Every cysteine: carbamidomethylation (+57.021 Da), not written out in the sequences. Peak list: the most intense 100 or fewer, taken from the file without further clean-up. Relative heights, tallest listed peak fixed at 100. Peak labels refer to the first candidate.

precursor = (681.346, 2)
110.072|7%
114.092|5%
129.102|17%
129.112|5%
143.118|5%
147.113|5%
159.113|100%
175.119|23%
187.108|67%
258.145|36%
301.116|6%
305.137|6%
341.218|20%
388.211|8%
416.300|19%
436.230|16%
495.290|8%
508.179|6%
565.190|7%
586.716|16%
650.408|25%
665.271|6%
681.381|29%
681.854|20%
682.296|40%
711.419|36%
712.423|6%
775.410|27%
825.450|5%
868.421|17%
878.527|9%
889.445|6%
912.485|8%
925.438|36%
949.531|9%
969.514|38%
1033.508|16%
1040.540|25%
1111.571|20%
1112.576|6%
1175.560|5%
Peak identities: y1 175.119, y3 416.300, y6 775.410, y6^2+ 388.211, y7 889.445, y9 1033.508, b2 187.108, b3 258.145, y6-CH4SO 711.419, y7-H2O^2+ 436.230, y8-CH4SO 912.485, y9-CH4SO 969.514, a2 159.113, immonium R 129.112, y6-CH4SO M+1 712.423
Suggested sequence: SVAAGSNPM(ox)DLKR
ID confidence: confident
Share of listed intensity explained: 53%; Bond coverage: 7 of 12; From protein: Chaperonin GroEL (groEL, N0B5V0); Order not fixed by the main ion series: S1-V2, G5-S6, P8-D10, L11-K12

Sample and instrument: Sample species: Hyphomicrobium sp. MC8b. The sample: strain: MC8b; material: cells; medium: mineral minimal medium; time: exponential phase; genome: PRJEB40967. Digested with trypsin. Acquired on Q Exactive HF.